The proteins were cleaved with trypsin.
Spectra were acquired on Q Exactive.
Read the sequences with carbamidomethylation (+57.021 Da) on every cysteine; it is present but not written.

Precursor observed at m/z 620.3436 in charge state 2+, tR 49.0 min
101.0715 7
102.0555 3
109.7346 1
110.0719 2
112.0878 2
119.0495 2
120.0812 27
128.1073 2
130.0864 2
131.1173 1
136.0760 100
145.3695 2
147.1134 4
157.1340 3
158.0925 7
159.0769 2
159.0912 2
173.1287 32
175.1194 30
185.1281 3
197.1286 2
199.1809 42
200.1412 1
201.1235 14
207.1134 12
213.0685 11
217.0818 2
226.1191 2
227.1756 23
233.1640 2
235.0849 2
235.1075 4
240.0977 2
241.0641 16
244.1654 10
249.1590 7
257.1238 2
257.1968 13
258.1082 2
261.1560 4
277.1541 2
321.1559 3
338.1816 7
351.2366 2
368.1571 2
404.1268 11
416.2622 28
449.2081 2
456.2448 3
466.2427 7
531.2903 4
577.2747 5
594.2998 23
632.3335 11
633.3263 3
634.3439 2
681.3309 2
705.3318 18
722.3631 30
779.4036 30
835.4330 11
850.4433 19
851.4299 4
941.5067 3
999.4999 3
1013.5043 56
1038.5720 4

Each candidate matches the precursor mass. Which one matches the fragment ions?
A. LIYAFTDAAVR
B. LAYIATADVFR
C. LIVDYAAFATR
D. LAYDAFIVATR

It's A: LIYAFTDAAVR.

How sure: 0.99
Fragment assignments: imm R-NH3 at 112.0878 | imm F at 120.0812 | imm Y at 136.0760 | y1-NH3 at 158.0925 | y1 at 175.1194 | a2 at 199.1809 | int. YA-CO at 207.1134 | int. TD at 217.0818 | b2 at 227.1756 | int. YA at 235.1075 | int. IY-CO at 249.1590 | int. DAA at 258.1082 | int. IY at 277.1541 | y4 at 416.2622 | y5 at 531.2903 | y6 at 632.3335 | y7 at 779.4036 | y8 at 850.4433 | y9 at 1013.5043